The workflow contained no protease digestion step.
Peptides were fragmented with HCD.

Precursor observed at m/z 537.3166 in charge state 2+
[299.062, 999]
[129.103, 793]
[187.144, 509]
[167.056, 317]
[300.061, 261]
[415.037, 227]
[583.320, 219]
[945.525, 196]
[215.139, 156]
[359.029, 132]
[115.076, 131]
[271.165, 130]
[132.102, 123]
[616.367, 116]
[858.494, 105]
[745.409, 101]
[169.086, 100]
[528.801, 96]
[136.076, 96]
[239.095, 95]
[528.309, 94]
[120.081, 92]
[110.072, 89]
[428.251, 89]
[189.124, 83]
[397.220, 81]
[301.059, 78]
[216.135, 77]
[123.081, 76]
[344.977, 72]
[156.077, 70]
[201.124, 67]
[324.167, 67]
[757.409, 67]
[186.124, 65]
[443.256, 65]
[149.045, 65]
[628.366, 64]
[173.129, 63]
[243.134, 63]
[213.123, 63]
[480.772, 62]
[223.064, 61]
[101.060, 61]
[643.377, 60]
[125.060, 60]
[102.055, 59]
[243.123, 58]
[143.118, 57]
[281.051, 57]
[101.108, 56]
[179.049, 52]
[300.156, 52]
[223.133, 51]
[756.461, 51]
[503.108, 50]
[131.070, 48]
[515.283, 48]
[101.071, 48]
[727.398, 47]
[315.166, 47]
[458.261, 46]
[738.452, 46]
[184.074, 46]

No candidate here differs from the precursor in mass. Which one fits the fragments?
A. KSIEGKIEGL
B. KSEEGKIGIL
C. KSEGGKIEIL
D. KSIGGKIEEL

The answer is KSIEGKIEGL, option A.

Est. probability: 99%
Fragment ions: 101.108 -> a1, 102.055 -> E immonium, 132.102 -> y1, 189.124 -> y2, 216.135 -> b2, 300.156 -> y3-H2O, 443.256 -> b8++, 458.261 -> b4, 515.283 -> b5, 528.309 -> parent-H2O++, 528.801 -> parent-NH3++, 616.367 -> y6, 643.377 -> b6, 727.398 -> y7-H2O, 738.452 -> b7-H2O, 745.409 -> y7, 756.461 -> b7, 858.494 -> y8, 945.525 -> y9